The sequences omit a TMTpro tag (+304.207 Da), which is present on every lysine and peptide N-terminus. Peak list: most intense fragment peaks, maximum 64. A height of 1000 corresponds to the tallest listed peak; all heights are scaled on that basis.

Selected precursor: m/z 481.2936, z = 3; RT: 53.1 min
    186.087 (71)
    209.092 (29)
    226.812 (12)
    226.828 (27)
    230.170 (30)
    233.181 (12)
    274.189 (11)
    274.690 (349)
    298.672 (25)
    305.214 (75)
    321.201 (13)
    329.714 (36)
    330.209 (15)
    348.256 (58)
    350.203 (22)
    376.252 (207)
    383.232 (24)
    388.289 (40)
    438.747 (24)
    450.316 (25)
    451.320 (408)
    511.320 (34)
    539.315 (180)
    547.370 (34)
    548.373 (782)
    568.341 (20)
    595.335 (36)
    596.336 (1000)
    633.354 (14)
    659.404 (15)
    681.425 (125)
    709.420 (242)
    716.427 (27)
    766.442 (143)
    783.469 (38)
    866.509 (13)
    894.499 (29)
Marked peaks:
| m/z | ion |
|---|---|
| 451.320 | y1 |
| 548.373 | y2 |
| 274.690 | y2^2+ |
| 376.252 | b1 |
| 539.315 | b2 |
| 596.336 | b3 |
| 709.420 | b4 |
| 766.442 | b5 |
| 894.499 | b6 |
| 659.404 | y3-NH3 |
| 330.209 | y3-NH3^2+ |
| 716.427 | y4-NH3 |
| 348.256 | a1 |
| 511.320 | a2 |
| 568.341 | a3 |
| 681.425 | a4 |
| 866.509 | a6 |
| 186.087 | internal GQ |
| 305.214 | whole tag |
Sequences that fit:
- AYGLGQPK (confidence 0.99)
Modifications: only the fixed ones | Chemical formula: C54[13C]14H110N12[15N]4O17 | Matched intensity: 89% | Cleavages seen: 7 of 7 | From protein: Type 2 DNA topoisomerase 6 subunit B (top6B, Q6MJB6) | Residues: 403-410 | Order not fixed by the main ion series: none

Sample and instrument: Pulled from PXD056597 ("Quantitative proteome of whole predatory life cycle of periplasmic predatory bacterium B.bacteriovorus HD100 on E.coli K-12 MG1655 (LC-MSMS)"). Sample: Bdellovibrio bacteriovorus HD100. Cleaved with trypsin. The data come from Orbitrap Fusion Lumos.